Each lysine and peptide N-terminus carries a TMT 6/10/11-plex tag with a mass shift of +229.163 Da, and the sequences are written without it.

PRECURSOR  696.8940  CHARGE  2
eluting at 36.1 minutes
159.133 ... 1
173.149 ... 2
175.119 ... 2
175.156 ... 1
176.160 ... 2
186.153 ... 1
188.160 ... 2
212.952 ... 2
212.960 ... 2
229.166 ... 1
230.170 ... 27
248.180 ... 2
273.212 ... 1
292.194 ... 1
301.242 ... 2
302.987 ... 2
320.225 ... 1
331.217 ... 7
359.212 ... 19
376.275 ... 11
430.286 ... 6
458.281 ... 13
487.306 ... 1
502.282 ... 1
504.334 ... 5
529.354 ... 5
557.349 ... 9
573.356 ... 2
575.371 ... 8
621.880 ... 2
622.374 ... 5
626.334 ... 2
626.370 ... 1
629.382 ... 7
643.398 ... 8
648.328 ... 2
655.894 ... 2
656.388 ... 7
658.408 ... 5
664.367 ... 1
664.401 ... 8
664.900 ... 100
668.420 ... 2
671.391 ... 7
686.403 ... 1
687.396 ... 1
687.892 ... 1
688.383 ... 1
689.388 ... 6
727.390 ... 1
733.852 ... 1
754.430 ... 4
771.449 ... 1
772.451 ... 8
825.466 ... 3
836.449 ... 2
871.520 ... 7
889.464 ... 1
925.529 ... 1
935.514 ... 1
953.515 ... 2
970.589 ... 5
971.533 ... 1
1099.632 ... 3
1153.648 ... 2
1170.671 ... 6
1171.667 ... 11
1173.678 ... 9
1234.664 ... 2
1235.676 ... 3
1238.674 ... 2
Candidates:
1. EVVNM[Oxidation]AQK [99%]
Mods: oxidation on M5
Molecular formula: C54[13C]8H107N13[15N]2O18S
Calculated monoisotopic mass: 1391.7848 Da
Cleavages seen: 7 of 7
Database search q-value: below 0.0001
Protein match: glutathione transferase (GSTA4, A0A3Q2GXS6)
Residues: 154-161
Identified fragments: {"intact tag": 230.170, "a(1)": 331.217, "b(1)": 359.212, "y(1)": 376.275, "a(2)": 430.286, "b(2)": 458.281, "y(2)-NH3": 487.306, "y(2)": 504.334, "a(3)": 529.354, "b(3)": 557.349, "y(3)": 575.371, "a(4)": 643.398, "y(4)-CH4SO": 658.408, "precursor-CH4SO++": 664.900, "b(4)": 671.391, "precursor-H2O++": 687.892, "precursor-NH3++": 688.383, "b(5)-CH4SO": 754.430, "y(5)-CH4SO": 772.451, "b(6)-CH4SO": 825.466, "y(5)": 836.449, "y(6)-CH4SO": 871.520, "b(6)": 889.464, "y(6)": 935.514, "y(7)-CH4SO": 970.589}

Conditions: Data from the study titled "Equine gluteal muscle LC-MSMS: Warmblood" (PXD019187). organism=Equus caballus. Recorded for this sample: strain: Warmblood; material: gluteus medius muscle; mixed groups: myofibrillar myopathy and control horses in one TMT10 set; extract: RIPA buffer protein extract, tryptic peptides. Digested with trypsin. The instrument was Q Exactive HF.